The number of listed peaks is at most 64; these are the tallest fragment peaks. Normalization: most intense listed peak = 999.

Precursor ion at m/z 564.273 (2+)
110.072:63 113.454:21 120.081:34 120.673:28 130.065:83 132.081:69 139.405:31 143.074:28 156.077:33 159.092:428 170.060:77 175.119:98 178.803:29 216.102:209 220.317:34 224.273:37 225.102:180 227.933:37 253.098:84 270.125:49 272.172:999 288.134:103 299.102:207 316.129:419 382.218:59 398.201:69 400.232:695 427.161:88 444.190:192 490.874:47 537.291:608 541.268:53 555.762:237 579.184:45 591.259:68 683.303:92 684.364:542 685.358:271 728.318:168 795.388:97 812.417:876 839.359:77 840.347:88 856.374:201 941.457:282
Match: WEQFHQPR (99%)
Elemental formula: C52H70N16O13
Cleavages seen: 7 of 7
Protein match: dCTP pyrophosphatase 1 (DCTPP1, Q9H773)
Position in protein: 47-54
Taxon: Homo sapiens
Measured neutral mass: 1126.531 Da
Order taken from the database: none
Peak labels: y1 175.119 | y2 272.172 | y3 400.232 | y4 537.291 | y5 684.364 | y6 812.417 | y7 941.457 | b2 316.129 | b3 444.190 | b4 591.259 | b5 728.318 | b6 856.374 | y3-18 382.218 | y6-17 795.388 | y6-17(2+) 398.201 | b3-17 427.161 | b6-17 839.359 | a2 288.134 | parent-17(2+) 555.762 | imm H 110.072 | imm F 120.081 | imm W 159.092

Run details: organism=Homo sapiens. Fragmented by HCD.